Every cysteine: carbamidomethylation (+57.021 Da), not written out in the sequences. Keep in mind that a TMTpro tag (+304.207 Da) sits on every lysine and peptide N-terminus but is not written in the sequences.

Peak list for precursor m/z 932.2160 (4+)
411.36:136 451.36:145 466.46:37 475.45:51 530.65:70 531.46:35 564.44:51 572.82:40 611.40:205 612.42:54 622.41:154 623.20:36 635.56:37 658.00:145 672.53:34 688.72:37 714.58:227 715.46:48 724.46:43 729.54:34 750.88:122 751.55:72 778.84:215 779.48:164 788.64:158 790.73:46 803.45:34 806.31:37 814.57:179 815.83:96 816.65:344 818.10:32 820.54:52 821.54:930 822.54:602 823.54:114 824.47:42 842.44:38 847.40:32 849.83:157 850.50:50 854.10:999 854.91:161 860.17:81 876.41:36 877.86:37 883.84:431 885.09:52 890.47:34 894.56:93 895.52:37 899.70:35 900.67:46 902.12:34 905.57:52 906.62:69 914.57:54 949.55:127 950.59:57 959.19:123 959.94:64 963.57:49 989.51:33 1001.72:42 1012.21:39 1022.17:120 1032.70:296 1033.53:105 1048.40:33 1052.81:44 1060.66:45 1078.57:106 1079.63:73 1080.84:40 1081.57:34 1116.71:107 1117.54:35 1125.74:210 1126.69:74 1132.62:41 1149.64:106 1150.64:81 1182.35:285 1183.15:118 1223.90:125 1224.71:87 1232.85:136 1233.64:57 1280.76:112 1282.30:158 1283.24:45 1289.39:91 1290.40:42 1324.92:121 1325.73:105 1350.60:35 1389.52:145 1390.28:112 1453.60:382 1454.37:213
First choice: TQDHDENVALEACEFWLTLAEQPICK
Estimated probability: 0.99
Intensity explained: 47%
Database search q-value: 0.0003
Taxon: Homo sapiens
Interpreted peaks:
* 821.54 = y4
* 822.54 = y4 isotope
* 1453.60 = b22++
* 1032.70 = b15++
* 1182.35 = b17++
* 714.58 = b10++
* 778.84 = b11++
* 1125.74 = b16++
* 611.40 = y2
* 814.57 = b12++
* 622.41 = b8++
* 1389.52 = b21++
* 451.36 = y1
* 658.00 = b9++
* 411.36 = y4++
* 1232.85 = b18++
* 949.55 = y5
* 959.19 = b14++
* 1324.92 = b20++
* 1149.64 = y7
* 1078.57 = y6
* 894.56 = b13++
* 1289.39 = b19++
* 1150.64 = y7 isotope
* 1079.63 = y6 isotope
* 950.59 = y5 isotope
* 612.42 = y2 isotope
* 1060.66 = y6-H2O
* 724.46 = y3
* 1132.62 = y7-NH3

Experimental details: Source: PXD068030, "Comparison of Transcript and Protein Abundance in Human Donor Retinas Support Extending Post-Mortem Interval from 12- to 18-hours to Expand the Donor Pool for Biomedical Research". In terms of species, the sample is from Homo sapiens. Experimental condition: material: retina (macular punch inferior to fovea); mixed in multiplex: post-mortem interval 12 h and 18 h, 7 donors; fraction: high pH fraction 27% acetonitrile. Protein cleavage by trypsin. Fragmentation by CID; spectra measured on Orbitrap Eclipse. Fragment m/z values are accurate only to about 0.5.